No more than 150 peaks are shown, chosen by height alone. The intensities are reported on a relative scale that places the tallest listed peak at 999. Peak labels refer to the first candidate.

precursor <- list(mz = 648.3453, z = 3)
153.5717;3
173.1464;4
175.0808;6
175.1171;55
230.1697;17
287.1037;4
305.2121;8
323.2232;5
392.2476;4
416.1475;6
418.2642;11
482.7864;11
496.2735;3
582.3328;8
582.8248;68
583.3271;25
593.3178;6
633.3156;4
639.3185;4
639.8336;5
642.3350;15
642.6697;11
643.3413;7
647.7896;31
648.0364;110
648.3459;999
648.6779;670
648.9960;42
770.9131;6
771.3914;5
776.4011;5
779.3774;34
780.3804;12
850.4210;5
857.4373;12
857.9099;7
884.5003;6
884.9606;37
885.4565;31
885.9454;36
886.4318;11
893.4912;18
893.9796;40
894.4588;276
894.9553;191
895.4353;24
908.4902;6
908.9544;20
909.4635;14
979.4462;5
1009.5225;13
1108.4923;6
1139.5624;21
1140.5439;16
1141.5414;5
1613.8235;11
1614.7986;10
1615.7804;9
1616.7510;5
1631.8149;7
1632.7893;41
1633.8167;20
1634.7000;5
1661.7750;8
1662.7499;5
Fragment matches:
175.1171,y1 +R
418.2642,y4^2 +K(+304.21)LD
482.7864,y5^2 +E
582.8248,y7^2 +AE
776.4011,y11^2
392.2476,b1 +(+304.21)-S
593.3178,b3 +SN
779.3774,b5 +AD
850.4210,b6 +A
979.4462,b7 +E
1108.4923,b8 +E
770.9131,b9^2 +K(+304.21)
884.9606,b11^2 +LD
642.3350,prec-H2O^3
648.3459,prec^3
305.2121,intact tag
583.3271,y7^2 13C
642.6697,prec-H2O^3 13C
648.6779,prec^3 13C
780.3804,b5 13C
885.4565,b11^2 13C
Possible peptides:
#1 (+304.21)-SSNADAEEK(+304.21)LDR: 0.99
Modified residues: a TMTpro tag on the N-terminus and a TMTpro tag on K9; Elemental formula: C68[13C]14H137N19[15N]4O30; Calculated monoisotopic mass: 1942.0253 Da; Backbone bonds with an ion: 8 of 11; Measured neutral mass: 1942.014 Da

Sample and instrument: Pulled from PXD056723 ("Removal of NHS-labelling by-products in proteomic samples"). Organisms in this study: Homo sapiens and Bos taurus. Sample details: strain: Expi293; material: cell line tryptic peptides; treatment: Tris quench. Digestion was done with trypsin. Mass spectrometer Orbitrap Ascend, fragmentation HCD.